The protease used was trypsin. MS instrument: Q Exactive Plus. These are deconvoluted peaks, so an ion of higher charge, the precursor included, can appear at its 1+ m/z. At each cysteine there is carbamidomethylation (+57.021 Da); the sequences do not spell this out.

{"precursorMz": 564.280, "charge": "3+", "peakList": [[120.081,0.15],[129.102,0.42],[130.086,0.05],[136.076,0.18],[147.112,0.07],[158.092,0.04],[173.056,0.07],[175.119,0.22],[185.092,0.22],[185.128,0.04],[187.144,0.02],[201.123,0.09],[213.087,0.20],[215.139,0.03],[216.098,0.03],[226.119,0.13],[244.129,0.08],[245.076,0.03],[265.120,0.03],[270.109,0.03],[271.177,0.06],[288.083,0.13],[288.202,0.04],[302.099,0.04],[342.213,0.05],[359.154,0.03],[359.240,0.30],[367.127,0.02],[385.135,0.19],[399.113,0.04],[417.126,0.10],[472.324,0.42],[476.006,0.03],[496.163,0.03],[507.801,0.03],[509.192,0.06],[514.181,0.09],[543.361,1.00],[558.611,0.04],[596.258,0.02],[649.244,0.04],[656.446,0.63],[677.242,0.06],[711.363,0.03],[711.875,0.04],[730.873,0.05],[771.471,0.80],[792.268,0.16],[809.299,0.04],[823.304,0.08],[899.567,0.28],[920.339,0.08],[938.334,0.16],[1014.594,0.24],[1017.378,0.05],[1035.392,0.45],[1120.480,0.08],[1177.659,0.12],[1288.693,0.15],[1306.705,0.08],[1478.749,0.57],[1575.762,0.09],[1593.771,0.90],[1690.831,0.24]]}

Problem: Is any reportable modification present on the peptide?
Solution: No modification to report.

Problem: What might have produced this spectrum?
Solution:
- PDGDEYDKDIALAIR, firm

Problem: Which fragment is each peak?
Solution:
- 136.076: imm Y
- 158.092: y1-NH3
- 173.056: int DG
- 175.119: y1
- 185.092: a2
- 185.128: int IA
- 213.087: b2
- 244.129: int DK
- 245.076: int DE
- 270.109: b3
- 271.177: y2-NH3
- 288.083: int DGD
- 288.202: y2
- 302.099: int GDE
- 342.213: y3-NH3
- 359.154: int DKD
- 359.240: y3
- 367.127: b4-H2O
- 385.135: b4
- 417.126: int DGDE
- 472.324: y4
- 496.163: b5-H2O
- 507.801: y9 2+
- 509.192: b9-H2O 2+
- 514.181: b5
- 543.361: y5
- 558.611: parent-NH3 3+
- 649.244: a6
- 656.446: y6
- 677.242: b6
- 711.363: y12 2+
- 730.873: y13-H2O 2+
- 771.471: y7
- 792.268: b7
- 899.567: y8
- 1014.594: y9
- 1017.378: b9-H2O
- 1035.392: b9
- 1177.659: y10
- 1288.693: y11-H2O
- 1306.705: y11
- 1478.749: y13
- 1575.762: y14-H2O
- 1593.771: y14
- 1690.831: parent